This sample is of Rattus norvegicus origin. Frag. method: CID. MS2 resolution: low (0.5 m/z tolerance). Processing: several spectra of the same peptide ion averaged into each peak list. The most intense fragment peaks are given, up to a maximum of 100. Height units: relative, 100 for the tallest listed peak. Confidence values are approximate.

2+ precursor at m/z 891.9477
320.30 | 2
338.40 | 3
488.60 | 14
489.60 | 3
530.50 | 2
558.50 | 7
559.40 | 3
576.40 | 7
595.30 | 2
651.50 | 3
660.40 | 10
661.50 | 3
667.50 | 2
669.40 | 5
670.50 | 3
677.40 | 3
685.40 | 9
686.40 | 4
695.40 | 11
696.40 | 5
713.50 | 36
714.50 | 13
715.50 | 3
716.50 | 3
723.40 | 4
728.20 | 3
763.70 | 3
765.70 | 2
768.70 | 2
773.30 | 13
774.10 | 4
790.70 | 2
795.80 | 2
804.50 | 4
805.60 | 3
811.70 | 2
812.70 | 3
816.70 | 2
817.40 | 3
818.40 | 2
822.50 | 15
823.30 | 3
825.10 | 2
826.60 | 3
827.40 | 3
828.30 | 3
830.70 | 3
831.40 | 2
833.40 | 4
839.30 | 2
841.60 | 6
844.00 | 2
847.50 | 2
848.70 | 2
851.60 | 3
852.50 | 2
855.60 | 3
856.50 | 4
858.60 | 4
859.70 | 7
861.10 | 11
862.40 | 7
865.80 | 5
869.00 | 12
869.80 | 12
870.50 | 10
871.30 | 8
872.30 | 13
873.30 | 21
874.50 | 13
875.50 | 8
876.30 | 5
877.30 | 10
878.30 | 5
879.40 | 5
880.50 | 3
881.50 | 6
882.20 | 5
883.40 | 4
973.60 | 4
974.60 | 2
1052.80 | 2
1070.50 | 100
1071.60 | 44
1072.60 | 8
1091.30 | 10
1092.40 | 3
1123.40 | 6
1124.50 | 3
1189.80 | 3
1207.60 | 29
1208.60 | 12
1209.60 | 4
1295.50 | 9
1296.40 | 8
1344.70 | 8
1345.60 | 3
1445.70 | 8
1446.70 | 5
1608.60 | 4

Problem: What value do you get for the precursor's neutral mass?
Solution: 1781.881 Da, which is the difference m/z − 1.00728 multiplied by 2.

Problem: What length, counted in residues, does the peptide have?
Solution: It contains 16 residues.

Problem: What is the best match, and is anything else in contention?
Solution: THVTHHPSPEGDVTLR
Match confidence: firm, 99%

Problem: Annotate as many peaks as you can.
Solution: y6 (660.40); y9 (973.60); y10 (1070.50); y11 (1207.60); y12 (1344.70); y13 (1445.70); y14²⁺ (773.30); b3 (338.40); b5 (576.40); b6 (713.50); b12 (1295.50); b3-H2O (320.30); b6-H2O (695.40); b8-H2O (879.40); a6 (685.40); y6 13C (661.50); b6-H2O 13C (696.40); b6 13C (714.50); b8-H2O 13C (880.50); y9 13C (974.60); y10 13C (1071.60); y11 13C (1208.60); b12 13C (1296.40); y12 13C (1345.60); y13 13C (1446.70)

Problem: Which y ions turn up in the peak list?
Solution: y6, y9, y10, y11, y12, y13 and y14.

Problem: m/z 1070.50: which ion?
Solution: The signal at m/z 1070.50 corresponds to y10, namely the last 10 residues (PSPEGDVTLR), charge 1+.

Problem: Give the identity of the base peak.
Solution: m/z 1070.50 = y10; the last 10 residues (PSPEGDVTLR), charge 1+.

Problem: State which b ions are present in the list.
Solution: b3, b5, b6 and b12.